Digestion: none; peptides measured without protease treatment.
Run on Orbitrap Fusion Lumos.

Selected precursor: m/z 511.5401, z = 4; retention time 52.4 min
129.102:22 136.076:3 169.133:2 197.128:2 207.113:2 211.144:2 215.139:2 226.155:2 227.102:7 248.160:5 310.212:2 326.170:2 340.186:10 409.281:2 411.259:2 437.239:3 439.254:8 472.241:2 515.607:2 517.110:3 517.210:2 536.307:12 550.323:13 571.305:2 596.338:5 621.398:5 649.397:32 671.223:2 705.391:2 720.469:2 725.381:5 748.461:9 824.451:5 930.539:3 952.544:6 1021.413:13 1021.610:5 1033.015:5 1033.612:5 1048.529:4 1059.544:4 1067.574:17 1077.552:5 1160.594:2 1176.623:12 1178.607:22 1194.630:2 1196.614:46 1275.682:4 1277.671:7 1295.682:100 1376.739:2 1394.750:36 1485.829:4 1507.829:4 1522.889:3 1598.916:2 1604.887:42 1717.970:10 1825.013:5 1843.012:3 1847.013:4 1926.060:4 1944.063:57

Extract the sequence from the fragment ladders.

The 4+ precursor at m/z 511.5401 corresponds to a neutral mass of 2042.131 Da.

Starting from water plus a proton (19.018), the y series reads from the C-terminus:
y2 248.160: +229.142 = a gap that may be K + T (this step gives no order)
y? 596.338: +348.178 = a gap, left open
y? 725.381: +129.043 = E
y? 824.451: +99.070 = V
y? 952.544: +128.093 = K
y? 1067.574: +115.030 = D
y? 1196.614: +129.040 = E
y? 1295.682: +99.068 = V
y? 1394.750: +99.068 = V
y? 1507.829: +113.079 = L/I
y? 1604.887: +97.058 = P
y? 1717.970: +113.083 = L/I
y? 1847.013: +129.043 = E
y? 1944.063: +97.050 = P
From the last y ion up to MH+: 99.08 = V

b fragments, read from the N-terminus, starting with one proton (1.007):
b2 197.128: +196.121 = a gap that may be P + V (this step gives no order)
b3 326.170: +129.042 = E
b4 439.254: +113.084 = L/I
b5 536.307: +97.053 = P
b6 649.397: +113.090 = L/I
b7 748.461: +99.064 = V

Putting the steps together: VPELPLVVEDKVE<348.178><229.142>. This is not a full sequence. L = Leu or Ile.

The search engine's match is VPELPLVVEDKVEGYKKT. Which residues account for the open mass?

GYK weighs 348.180, for the gap of 348.178.
KT weighs 229.143, for the gap of 229.142.
Its calculated mass is 2042.130 Da, and the precursor gives 2042.131.

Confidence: firm
Identified fragments: 248.160 is y2 | 596.338 is y5 | 725.381 is y6 | 824.451 is y7 | 952.544 is y8 | 1067.574 is y9 | 1196.614 is y10 | 1295.682 is y11 | 1394.750 is y12 | 1507.829 is y13 | 1604.887 is y14 | 1717.970 is y15 | 1847.013 is y16 | 1944.063 is y17 | 197.128 is b2 | 326.170 is b3 | 439.254 is b4 | 536.307 is b5 | 649.397 is b6 | 748.461 is b7 | 1178.607 is y10-H2O | 1277.671 is y11-H2O | 1376.739 is y12-H2O | 1926.060 is y17-H2O | 169.133 is a2 | 411.259 is a4 | 621.398 is a6 | 720.469 is a7 | 211.144 is internal LP | 227.102 is internal PE | 310.212 is internal PLV | 340.186 is internal PEL | 409.281 is internal PLVV | 437.239 is internal PELP | 472.241 is internal VEDK | 550.323 is internal PELPL | 136.076 is immonium Y